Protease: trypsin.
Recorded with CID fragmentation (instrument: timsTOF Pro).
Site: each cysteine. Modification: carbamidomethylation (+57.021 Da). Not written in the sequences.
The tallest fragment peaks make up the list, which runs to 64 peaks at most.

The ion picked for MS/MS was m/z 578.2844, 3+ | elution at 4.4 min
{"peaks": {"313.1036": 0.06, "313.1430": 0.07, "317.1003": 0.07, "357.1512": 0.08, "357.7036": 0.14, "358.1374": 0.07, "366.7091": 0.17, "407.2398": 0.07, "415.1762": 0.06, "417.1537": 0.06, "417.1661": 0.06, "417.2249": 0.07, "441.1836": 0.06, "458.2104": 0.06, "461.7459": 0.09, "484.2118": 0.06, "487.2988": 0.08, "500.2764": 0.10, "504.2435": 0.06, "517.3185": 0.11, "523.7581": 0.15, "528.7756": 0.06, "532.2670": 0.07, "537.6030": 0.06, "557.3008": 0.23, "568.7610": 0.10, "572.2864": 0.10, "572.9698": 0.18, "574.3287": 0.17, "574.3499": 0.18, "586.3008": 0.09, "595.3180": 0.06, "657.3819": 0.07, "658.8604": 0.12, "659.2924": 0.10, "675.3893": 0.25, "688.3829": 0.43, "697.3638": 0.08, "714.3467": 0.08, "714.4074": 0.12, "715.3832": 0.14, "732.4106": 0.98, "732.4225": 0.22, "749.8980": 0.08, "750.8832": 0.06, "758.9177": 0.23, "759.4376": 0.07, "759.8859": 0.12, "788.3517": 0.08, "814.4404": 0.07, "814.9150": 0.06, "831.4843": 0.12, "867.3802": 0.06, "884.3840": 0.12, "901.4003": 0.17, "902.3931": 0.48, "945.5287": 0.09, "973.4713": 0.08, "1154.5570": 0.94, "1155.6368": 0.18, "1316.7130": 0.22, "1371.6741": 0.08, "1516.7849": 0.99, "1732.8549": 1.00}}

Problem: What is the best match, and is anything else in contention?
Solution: SEAEKNEGGVGTGNQKK (confident, 99%)

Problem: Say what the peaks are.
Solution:
mz,ion
517.3185,y4
574.3287,y5
675.3893,y6
732.4106,y7
366.7091,y7^2
831.4843,y8
945.5287,y10
1316.7130,y13
658.8604,y13^2
1516.7849,y15
417.1661,b4
788.3517,b7
902.3931,b9
557.3008,y5-NH3
657.3819,y6-H2O
714.4074,y7-H2O
715.3832,y7-NH3
357.7036,y7-H2O^2
814.4404,y8-NH3
407.2398,y8-H2O^2
528.7756,y11-H2O^2
586.3008,y12-NH3^2
749.8980,y15-H2O^2
814.9150,y16-NH3^2
884.3840,b9-H2O
572.2864,parent-H2O^3

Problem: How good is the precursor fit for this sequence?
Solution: theoretical_mz=578.2869; error=-4.3 ppm.